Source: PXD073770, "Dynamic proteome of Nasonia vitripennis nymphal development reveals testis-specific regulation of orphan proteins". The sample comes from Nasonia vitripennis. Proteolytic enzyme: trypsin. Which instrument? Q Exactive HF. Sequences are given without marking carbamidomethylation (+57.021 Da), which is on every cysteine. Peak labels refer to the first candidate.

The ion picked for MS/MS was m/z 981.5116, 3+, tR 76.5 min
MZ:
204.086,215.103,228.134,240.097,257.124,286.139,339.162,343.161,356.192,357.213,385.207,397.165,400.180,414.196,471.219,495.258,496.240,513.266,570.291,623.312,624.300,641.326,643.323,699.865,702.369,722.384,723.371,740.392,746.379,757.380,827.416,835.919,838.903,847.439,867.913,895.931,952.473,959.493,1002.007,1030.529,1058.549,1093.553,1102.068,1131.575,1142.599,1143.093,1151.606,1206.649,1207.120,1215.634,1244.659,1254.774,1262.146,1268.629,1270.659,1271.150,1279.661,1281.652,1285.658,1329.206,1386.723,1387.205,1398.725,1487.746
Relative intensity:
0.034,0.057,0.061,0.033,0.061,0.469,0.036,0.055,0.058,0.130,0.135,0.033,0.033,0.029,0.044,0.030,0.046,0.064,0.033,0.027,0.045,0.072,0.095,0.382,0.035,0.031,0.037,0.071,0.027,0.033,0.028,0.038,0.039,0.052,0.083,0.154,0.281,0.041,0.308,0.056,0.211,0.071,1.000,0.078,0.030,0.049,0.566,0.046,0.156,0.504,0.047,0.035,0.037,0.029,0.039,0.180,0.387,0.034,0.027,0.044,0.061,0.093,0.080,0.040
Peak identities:
| m/z | ion |
|---|---|
| 702.369 | y5 |
| 643.323 | y10(2+) |
| 1398.725 | y11 +L |
| 699.865 | y11(2+) |
| 757.380 | y12(2+) +D |
| 838.903 | y13(2+) +Y |
| 895.931 | y14(2+) +N |
| 952.473 | y15(2+) +I |
| 1002.007 | y16(2+) +V |
| 1058.549 | y17(2+) +L |
| 1102.068 | y18(2+) +S |
| 1151.606 | y19(2+) +V |
| 1215.634 | y20(2+) +Q |
| 1279.661 | y21(2+) +Q |
| 1329.206 | y22(2+) +V |
| 286.139 | b3 +GID |
| 385.207 | b4 +V |
| 513.266 | b5 +Q |
| 641.326 | b6 +Q |
| 740.392 | b7 +V |
| 827.416 | b8 +S |
| 1093.553 | y18-NH3(2+) |
| 1142.599 | y19-H2O(2+) |
| 1143.093 | y19-NH3(2+) |
| 1207.120 | y20-NH3(2+) |
| 1270.659 | y21-H2O(2+) |
| 1271.150 | y21-NH3(2+) |
| 495.258 | b5-H2O |
| 496.240 | b5-NH3 |
| 623.312 | b6-H2O |
| 624.300 | b6-NH3 |
| 722.384 | b7-H2O |
| 723.371 | b7-NH3 |
| 357.213 | a4 |
| 215.103 | int(DV) |
| 228.134 | int(VQ) |
| 257.124 | int(QQ) |
| 343.161 | int(DVQ) |
| 356.192 | int(VQQ) |
| 471.219 | int(DVQQ) |
Peptide: GIDVQQVSLVINYDLPSNRENYIHR (99%)
Calculated monoisotopic mass: 2941.5046 Da | Mass error: +2.8 ppm | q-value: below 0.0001 | Measured neutral mass: 2941.513 Da | Residues the ladder does not order: G1-D3, P16-E20, N21-R25